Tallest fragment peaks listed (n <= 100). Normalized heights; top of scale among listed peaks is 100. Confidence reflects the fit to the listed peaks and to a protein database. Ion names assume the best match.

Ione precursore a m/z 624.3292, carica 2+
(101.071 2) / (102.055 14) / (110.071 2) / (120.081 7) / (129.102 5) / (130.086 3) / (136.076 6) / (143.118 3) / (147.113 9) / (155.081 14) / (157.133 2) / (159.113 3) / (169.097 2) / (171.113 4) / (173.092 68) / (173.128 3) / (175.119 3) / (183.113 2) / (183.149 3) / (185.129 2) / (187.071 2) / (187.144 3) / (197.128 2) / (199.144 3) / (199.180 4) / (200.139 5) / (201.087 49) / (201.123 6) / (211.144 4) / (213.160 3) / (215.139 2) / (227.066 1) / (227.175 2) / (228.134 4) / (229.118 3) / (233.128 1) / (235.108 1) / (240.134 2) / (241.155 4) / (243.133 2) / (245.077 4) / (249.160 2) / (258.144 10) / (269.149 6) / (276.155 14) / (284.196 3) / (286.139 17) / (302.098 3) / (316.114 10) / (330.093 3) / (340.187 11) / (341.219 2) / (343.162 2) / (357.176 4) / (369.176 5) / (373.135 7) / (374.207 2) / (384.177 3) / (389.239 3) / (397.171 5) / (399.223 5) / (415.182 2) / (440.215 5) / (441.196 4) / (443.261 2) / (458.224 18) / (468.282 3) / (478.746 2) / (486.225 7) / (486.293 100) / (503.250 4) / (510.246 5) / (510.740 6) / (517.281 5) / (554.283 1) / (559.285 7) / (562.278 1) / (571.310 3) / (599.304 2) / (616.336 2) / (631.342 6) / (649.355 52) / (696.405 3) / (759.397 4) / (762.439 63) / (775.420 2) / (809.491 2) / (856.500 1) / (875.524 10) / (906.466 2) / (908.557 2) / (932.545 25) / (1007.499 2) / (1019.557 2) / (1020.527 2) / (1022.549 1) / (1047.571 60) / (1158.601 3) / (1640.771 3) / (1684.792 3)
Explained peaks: {"y1+": 147.113, "y2+": 276.155, "y3+": 389.239, "y4+": 486.293, "y5+": 649.355, "y6+": 762.439, "y7+": 875.524, "y8+": 932.545, "y9+": 1047.571, "b2+": 201.087, "b3+": 316.114, "b4+": 373.135, "b6+": 599.304, "y1-H2O+": 129.102, "y1-NH3+": 130.086, "y2-H2O+": 258.144, "y4-H2O+": 468.282, "y5-H2O+": 631.342, "y10-H2O+": 1158.601, "a2+": 173.092, "a6+": 571.310, "internal-GL-CO": 143.118, "internal-GL": 171.113, "internal-PL-CO": 183.149, "internal-LL-CO": 199.180, "internal-PL": 211.144, "internal-LE-CO": 215.139, "internal-ED-H2O": 227.066, "internal-LL": 227.175, "internal-LE": 243.133, "internal-ED": 245.077, "internal-GLL": 284.196, "internal-DGL": 286.139, "internal-EDG": 302.098, "internal-PLE": 340.187, "internal-LYP": 374.207, "internal-DGLL": 399.223, "internal-EDGL": 415.182, "internal-YPLE": 503.250, "imm. E": 102.055, "imm. Y": 136.076}
Matches: {"AEDGLLYPLEK": 0.99}
Modified residues: none | Chemical formula: C57H90N12O19 | Theoretical neutral mass: 1246.6445 Da | Precursor error: -0.5 ppm | Intensity explained: 75% | Backbone bonds with an ion: 9 of 10 | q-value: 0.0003 | Neutral mass: 1246.644 Da | Order not fixed by the main ion series: A1-E2

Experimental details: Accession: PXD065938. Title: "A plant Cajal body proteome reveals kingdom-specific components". Organism(s): Nicotiana benthamiana. The sample: material: leaf nuclear fractions and isolated Cajal bodies; extract: fluorescence-activated sorted nuclei and particles, crosslink reversed; method: label-free, Orbitrap Exploris 480, top20 HCD; pooled peak list. Peptides were generated by digestion with trypsin. Fragments with a clear isotope pattern were recalculated as singly charged ions.